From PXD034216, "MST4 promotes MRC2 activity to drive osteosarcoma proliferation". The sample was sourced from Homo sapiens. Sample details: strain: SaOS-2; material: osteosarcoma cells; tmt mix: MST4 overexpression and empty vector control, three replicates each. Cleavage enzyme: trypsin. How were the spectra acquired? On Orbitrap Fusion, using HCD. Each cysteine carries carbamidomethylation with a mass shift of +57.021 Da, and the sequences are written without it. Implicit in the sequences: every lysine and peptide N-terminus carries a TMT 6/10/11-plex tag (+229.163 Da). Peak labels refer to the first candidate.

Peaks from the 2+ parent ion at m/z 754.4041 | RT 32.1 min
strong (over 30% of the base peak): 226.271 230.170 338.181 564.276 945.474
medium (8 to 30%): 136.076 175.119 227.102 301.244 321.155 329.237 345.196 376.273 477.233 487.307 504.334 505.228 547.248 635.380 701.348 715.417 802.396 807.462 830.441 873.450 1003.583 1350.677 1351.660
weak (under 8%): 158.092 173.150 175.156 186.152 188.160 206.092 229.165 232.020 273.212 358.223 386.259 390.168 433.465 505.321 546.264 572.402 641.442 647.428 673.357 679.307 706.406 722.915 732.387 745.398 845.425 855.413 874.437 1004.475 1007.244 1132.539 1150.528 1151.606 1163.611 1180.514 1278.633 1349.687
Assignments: 376.273 (y(1)); 504.334 (y(2)); 635.380 (y(3)); 706.406 (y(4)); 807.462 (y(5)); 1003.583 (y(7)); 1163.611 (y(8)); 345.196 (b(1)); 505.228 (b(2)); 701.348 (b(4)); 802.396 (b(5)); 1004.475 (b(7)); 1132.539 (b(8)); 487.307 (y(2)-NH3); 855.413 (b(6)-H2O); 477.233 (a(2)); 673.357 (a(4)); 745.398 (parent-H2O++); 230.170 (whole tag)
Best match: DCPVTAMQK (near certain, 99%)
PTMs: only the fixed ones
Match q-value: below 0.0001
Protein: Cyclic AMP-dependent transcription factor ATF-2 (ATF2, P15336)
Taxon: Homo sapiens
Measured neutral mass: 1506.794 Da
Order not shown by the fragments: P3-V4